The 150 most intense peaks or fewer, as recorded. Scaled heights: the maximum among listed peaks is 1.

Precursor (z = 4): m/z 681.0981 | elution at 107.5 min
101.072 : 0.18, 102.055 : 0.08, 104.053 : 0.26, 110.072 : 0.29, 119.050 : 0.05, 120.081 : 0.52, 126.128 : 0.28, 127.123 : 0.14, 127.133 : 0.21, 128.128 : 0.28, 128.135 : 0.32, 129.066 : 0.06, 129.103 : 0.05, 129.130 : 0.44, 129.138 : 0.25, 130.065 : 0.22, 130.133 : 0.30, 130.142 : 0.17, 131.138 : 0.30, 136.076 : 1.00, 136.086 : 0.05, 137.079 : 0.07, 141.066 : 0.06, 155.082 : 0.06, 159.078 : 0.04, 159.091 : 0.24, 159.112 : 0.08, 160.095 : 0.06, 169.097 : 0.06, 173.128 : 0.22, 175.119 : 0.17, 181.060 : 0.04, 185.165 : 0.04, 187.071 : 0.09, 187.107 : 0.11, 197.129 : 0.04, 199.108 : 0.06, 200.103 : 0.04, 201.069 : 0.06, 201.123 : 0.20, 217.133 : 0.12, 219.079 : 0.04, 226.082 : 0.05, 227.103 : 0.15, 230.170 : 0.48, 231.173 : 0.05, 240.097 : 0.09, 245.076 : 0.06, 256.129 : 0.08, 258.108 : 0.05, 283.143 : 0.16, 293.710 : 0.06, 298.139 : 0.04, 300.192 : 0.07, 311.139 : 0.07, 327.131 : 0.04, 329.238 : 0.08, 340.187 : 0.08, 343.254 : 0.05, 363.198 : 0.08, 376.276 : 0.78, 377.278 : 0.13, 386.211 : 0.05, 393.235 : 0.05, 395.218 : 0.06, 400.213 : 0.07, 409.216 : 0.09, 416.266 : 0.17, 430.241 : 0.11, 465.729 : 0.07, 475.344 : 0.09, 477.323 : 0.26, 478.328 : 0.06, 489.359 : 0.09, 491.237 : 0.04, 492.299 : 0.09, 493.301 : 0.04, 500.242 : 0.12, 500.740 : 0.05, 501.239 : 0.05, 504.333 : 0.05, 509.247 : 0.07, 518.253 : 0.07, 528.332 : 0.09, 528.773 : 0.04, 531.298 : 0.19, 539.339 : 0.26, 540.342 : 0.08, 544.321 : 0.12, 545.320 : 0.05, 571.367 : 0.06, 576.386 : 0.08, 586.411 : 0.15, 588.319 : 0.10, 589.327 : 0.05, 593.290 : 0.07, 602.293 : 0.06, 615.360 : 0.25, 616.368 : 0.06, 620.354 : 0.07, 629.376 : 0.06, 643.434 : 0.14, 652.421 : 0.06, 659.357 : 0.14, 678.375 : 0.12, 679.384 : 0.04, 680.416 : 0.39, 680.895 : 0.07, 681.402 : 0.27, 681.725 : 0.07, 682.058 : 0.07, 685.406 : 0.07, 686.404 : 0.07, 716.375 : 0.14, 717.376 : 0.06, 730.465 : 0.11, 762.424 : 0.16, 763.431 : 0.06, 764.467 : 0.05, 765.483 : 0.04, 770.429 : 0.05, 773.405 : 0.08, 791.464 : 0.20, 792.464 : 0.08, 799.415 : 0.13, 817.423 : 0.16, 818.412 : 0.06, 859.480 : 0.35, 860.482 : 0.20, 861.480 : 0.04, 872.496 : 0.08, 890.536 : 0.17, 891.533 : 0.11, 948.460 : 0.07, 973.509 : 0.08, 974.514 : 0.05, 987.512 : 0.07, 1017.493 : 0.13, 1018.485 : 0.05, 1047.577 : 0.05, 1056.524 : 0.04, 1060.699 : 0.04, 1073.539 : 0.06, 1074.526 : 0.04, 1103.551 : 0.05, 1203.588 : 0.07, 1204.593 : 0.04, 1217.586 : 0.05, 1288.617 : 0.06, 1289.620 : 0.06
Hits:
1. [TMT6plex]-VSN[Deamidated]GAGTMSVSLVADENPFAQGALR (98%)
Chemical formula: C113[13C]4H190N31[15N]O40S; Calculated mass: 2720.3642 Da; Precursor mass error: -0.3 ppm; Cleavages seen: 16 of 24; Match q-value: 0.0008; Precursor neutral mass: 2720.363 Da
Assigned peaks: 120.081 [F immonium] | 230.170 [whole tag] | 129.130 [reporter] | 859.480 [y8] | 128.135 [reporter] | 131.138 [reporter] | 130.133 [reporter] | 128.128 [reporter] | 126.128 [reporter] | 104.053 [M immonium] | 129.138 [reporter] | 615.360 [y6] | 127.133 [reporter] | 860.482 [y8+i] | 531.298 [b3] | 101.072 [Q immonium] | 175.119 [y1] | 416.266 [b2] | 130.142 [reporter] | 762.424 [y7] | 817.423 [b7] | 716.375 [b6] | 127.123 [reporter] | 659.357 [b5] | 1017.493 [b9-H2O] | 799.415 [b7-H2O] | 544.321 [y5] | 430.241 [y8²⁺] | 588.319 [b4] | 102.055 [E immonium] | 973.509 [y9] | 329.238 [b1] | 1203.588 [b11-H2O] | 300.192 [internal-VSL] | 948.460 [b8] | 1289.620 [y12+i] | 616.368 [y6+i] | 1288.617 [y12] | 717.376 [b6+i] | 763.431 [y7+i] | 1217.586 [y11] | 545.320 [y5+i] | 974.514 [y9+i] | 231.173 [whole tag+i] | 589.327 [b4+i] | 1204.593 [b11-H2O+i] | 861.480 [y8+2i]

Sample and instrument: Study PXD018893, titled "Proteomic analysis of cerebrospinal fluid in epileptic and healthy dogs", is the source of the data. Organism: Canis lupus familiaris. Sample details: material: cerebrospinal fluid. Digestion of the proteins employed trypsin. Mass spectrometer: Q Exactive Plus.